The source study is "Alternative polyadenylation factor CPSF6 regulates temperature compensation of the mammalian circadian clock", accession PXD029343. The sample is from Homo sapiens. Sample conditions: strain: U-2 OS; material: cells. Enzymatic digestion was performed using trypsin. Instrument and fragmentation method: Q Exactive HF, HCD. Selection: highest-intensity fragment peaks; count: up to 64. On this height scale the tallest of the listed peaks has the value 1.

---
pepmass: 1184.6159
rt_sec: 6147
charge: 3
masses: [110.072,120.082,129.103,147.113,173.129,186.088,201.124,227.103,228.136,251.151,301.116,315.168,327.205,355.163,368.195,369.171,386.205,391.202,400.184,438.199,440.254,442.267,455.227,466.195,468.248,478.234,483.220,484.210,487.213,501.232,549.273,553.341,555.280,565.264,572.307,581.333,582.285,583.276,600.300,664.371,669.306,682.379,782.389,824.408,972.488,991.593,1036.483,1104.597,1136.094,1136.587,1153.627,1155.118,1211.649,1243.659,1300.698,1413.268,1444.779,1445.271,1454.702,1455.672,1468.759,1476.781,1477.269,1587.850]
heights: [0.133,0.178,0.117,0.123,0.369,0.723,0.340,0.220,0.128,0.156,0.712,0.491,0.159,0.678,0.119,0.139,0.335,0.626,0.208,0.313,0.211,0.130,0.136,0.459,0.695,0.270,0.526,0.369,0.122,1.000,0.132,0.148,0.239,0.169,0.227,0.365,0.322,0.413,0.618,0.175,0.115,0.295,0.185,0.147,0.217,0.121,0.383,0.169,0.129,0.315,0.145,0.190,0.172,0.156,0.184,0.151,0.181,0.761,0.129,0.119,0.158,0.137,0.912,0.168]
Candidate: SLNADVPEQLITPLVSLGHISM(+15.99)LAPDQFASPM(+15.99)K
Reliability: 90%
Calculated monoisotopic mass: 3550.8051 Da | Mass error: +5.8 ppm | Share of listed intensity explained: 67% | Backbone bonds with an ion: 12 of 32 | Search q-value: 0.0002 | Protein match: Sister chromatid cohesion protein PDS5 homolog A (PDS5A, Q29RF7) | Location: 764-796
Assigned peaks: Imm-H 110.07, Imm-F 120.08, y1-H2O 129.10, y1 147.11, a2 173.13, internal NA 186.09, b2 201.12, internal PE 227.10, internal LN 228.14, internal HI 251.15, internal NAD 301.12, b3 315.17, y3-CH4SO 327.21, internal PEQ 355.16, b4-H2O 368.20, b4 386.21, y3 391.20, internal NADV 400.18, internal PEQL 468.25, y4 478.23, b5-H2O 483.22, b5-NH3 484.21, b5 501.23, y5 549.27, a6 572.31, internal PEQLI 581.33, b6-H2O 582.29, b6-NH3 583.28, b6 600.30, internal PEQLIT 682.38, y7 824.41, y9-CH4SO 972.49, y9 1036.48, y21(2+) 1136.09, y21(2+) isotope 1136.59, y27-CH4SO(2+) 1444.78, y27(2+) 1476.78